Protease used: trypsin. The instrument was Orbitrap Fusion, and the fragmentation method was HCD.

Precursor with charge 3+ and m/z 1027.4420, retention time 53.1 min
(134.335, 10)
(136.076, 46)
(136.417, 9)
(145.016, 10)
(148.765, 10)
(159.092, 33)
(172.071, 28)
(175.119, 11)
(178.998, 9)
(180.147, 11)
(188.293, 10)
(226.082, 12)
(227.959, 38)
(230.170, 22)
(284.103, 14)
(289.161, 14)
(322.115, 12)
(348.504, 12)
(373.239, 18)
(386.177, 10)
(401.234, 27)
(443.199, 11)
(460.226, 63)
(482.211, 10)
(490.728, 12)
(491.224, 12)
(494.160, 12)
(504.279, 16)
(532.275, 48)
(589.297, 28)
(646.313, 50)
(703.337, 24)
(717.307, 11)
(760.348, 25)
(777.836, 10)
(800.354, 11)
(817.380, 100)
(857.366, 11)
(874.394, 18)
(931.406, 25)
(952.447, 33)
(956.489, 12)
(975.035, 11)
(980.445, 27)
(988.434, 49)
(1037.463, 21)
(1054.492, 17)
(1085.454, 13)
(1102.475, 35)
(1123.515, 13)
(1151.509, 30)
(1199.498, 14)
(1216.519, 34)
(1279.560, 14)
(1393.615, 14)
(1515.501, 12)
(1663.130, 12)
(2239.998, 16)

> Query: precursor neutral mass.
Multiplying (m/z − 1.00728) by 3 gives a neutral mass of 3079.304 Da.

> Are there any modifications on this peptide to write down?
Yes. Modification(s): a TMT 6/10/11-plex tag on the N-terminus.

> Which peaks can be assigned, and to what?
y1 +R (175.12), y2 +N (289.16), y4 +GN (460.23), y6 +NW (760.35), y7 +N (874.39), y8 +G (931.41), y9 +G (988.43), y10 +N (1102.48), y11 +N (1216.52), b2 +[TMT6plex]-GN (401.23), b3 +M (532.28), b4 +G (589.30), b5 +G (646.31), b6 +G (703.34), b7 +N (817.38), b8 +Y (980.45), b9 +G (1037.46), b10 +N (1151.51), b11 +Q (1279.56), b12 +N (1393.62), y3-NH3 (386.18), y4-NH3 (443.20), y7-NH3 (857.37), y10-NH3 (1085.45), y11-NH3 (1199.50), b7-NH3 (800.35), a2 (373.24), a3 (504.28), a8 (952.45), a10 (1123.52), internal-GN (172.07), Imm-Y (136.08), Imm-W (159.09), cleaved tag (230.17)

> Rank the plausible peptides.
  [TMT6plex]-GNMGGGNYGNQNGGGNWNNGGNNWGNNR [99%]

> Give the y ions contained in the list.
y1, y2, y4, y6, y7, y8, y9, y10 and y11.

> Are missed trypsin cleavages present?
Zero.

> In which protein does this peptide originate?
Heterogeneous nuclear ribonucleoprotein A1 (Hrb98DE, P07909), residues 223 to 250 (other genes whose proteins hold it: 3).

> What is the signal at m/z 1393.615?
At m/z 1393.615: b12, corresponding to the first 12 residues (GNMGGGNYGNQN), charge 1+.